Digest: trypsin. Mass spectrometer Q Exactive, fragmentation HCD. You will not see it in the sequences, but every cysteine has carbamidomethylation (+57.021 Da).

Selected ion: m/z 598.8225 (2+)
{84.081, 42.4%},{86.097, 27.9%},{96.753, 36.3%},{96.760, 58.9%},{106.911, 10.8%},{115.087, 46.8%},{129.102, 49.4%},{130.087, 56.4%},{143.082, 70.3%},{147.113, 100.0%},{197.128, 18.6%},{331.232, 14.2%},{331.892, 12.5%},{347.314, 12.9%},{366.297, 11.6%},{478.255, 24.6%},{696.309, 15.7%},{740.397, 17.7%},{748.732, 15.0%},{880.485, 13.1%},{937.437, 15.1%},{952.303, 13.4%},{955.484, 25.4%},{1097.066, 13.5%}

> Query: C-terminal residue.
That is lysine (K).

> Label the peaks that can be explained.
y1 +K	147.113
y3 +AI	331.232
y7	740.397
y9 +TN	955.484
y9(2+)	478.255
b2 +AA	143.082
b10	937.437
y1-H2O	129.102
y1-NH3	130.087
a2	115.087
immonium K-NH3	84.081
immonium L/I	86.097

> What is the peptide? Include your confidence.
AAVTNSHANAIK
Conf.: 0.99

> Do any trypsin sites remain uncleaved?
No.

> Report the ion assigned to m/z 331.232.
At m/z 331.232 the ion is y3, which denotes the last 3 residues (AIK), charge 1+.

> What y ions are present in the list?
y1, y3, y7 and y9.